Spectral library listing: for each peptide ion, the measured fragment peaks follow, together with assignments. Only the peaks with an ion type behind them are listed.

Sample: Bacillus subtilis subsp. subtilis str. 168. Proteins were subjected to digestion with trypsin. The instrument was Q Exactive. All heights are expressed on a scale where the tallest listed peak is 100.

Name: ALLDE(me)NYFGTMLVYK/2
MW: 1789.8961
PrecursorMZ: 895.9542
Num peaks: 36
120.081 17 imm(F)
129.102 18 y1-H2O
130.087 11 y1-NH3
136.076 13 imm(Y)
147.113 27 y1
157.134 91 a2
185.129 100 b2
199.181 8 internal-LL-CO
201.124 3 internal-LD-CO
227.176 6 internal-LL
229.119 9 internal-LD
231.099 7 internal-DE(me)-CO
258.110 7 internal-E(me)N
259.093 15 internal-DE(me)
290.118 4 internal-GTM
292.166 4 y2-H2O
298.213 10 b3
310.177 60 y2
342.204 10 internal-LLD
372.177 10 internal-LDE(me)
409.245 23 y3
413.240 10 b4
421.173 4 internal-E(me)NY
522.335 15 y4
536.200 4 internal-DE(me)NY
653.378 9 y5
754.416 6 y6
811.442 44 y7
833.402 3 b7
958.509 56 y8
1121.570 30 y9
1235.614 24 y10
1378.690 9 y11
1476.664 4 y12-NH3
1493.705 18 y12
1606.766 6 y13
P(correct): 0.90

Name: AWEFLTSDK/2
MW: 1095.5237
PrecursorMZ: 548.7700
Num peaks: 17
102.055 11 imm(E)
120.081 83 imm(F)
129.102 28 y1-H2O
130.087 7 y1-NH3
147.113 21 y1
159.091 24 imm(W)
230.128 100 a2
258.124 83 b2
349.172 22 y3
372.190 5 internal-EFL-H2O
387.167 7 b3
390.206 7 internal-EFL
450.221 27 y4
563.304 15 y5
710.373 42 y6
821.403 16 y7-H2O
839.418 82 y7
P(correct): 0.99

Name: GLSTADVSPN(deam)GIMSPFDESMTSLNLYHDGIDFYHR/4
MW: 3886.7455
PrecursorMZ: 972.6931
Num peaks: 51
104.053 12 imm(M)
110.072 5 imm(H)
120.081 5 imm(F)
143.118 15 a2
157.097 5 internal-SP-CO
171.113 10 b2
175.119 15 y1
185.092 6 internal-SP
217.134 13 internal-PF-CO
245.129 7 internal-PF
258.146 6 b3
270.110 9 internal-PN(deam)G
312.180 6 y2
357.141 7 internal-SPN(deam)G
360.156 13 internal-PFD
375.151 6 internal-STAD
383.193 6 internal-PN(deam)GI
447.188 4 internal-SPFD
489.197 7 internal-PFDE
527.247 5 b6-H2O
545.258 5 b6
576.231 5 internal-PFDES
601.267 9 internal-PN(deam)GIMS
622.311 20 y4
626.317 7 b7-H2O
644.330 8 b7
713.351 5 b8-H2O
731.357 6 b8
775.363 6 y12(2+)
907.445 39 y7
1000.458 8 b11
1004.459 5 y8-H2O
1022.471 29 y8
1113.537 10 b12
1157.024 10 y19(2+)
1159.526 9 y9
1230.561 6 y20(2+)
1313.601 8 b14-H2O
1322.588 18 y10
1662.797 7 y13
1749.838 16 y14
1850.885 31 y15
1981.922 18 y16
2068.958 26 y17
2179.987 5 y18-H2O
2197.997 21 y18
2295.015 6 y19-H2O
2539.145 15 y21-H2O
2557.141 100 y21
2644.185 9 y22
3244.424 5 y28
P(correct): 0.95